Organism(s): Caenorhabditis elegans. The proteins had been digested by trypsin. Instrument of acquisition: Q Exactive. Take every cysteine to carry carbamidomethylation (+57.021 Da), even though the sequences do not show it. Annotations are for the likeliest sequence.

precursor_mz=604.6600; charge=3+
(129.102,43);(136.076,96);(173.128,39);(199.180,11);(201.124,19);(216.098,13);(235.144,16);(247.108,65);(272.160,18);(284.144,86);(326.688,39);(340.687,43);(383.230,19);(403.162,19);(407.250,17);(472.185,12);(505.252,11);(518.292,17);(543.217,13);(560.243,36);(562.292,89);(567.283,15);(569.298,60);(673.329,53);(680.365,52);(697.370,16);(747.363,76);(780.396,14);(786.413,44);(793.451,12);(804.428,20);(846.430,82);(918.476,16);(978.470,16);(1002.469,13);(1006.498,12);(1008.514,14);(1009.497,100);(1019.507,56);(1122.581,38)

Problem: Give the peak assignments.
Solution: y5 (562.29), y7 (804.43), y8 (918.48), y9 (1019.51), b3 (407.25), b4 (567.28), b4 2+ (284.14), b5 (680.37), b5 2+ (340.69), b6 (793.45), b9 2+ (569.30), y7-H2O (786.41), y9-NH3 (1002.47)

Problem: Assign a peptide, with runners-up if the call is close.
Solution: RIHCLITNEISNSVR
Probability correct: 0.99